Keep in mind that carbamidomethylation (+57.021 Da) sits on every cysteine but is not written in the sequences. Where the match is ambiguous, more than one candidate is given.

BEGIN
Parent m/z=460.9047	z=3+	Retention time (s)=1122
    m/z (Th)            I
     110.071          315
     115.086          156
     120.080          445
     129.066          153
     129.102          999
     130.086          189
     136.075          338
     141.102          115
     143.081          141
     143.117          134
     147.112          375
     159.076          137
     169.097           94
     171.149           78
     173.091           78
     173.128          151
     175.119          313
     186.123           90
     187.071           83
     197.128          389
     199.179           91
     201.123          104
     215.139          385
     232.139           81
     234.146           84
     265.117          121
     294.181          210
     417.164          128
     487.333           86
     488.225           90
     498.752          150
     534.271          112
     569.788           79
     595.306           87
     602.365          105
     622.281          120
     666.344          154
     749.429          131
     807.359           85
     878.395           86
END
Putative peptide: EIAASDKATAEFK
Confidence: confident
Molecular formula: C60H97N15O22; Precursor mass error: -0.7 ppm; Explained intensity: 44%; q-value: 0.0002; Observed mass: 1379.692 Da; Residues whose order the peaks leave open: E1-I2, S5-K7, T9-E11
Marked peaks:
120.080 → imm(F)
129.102 → y1-H2O
130.086 → y1-NH3
147.112 → y1
215.139 → a2
294.181 → y2
498.752 → y9²⁺
534.271 → y10²⁺
569.788 → y11²⁺
595.306 → y5
666.344 → y6

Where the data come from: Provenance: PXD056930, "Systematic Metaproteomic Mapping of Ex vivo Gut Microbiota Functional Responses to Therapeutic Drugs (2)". The sample: organism: human gut metagenome; material: feces (ex vivo cultured gut microbiota). Digest: trypsin. Spectra from Orbitrap Exploris 480, fragmentation method HCD.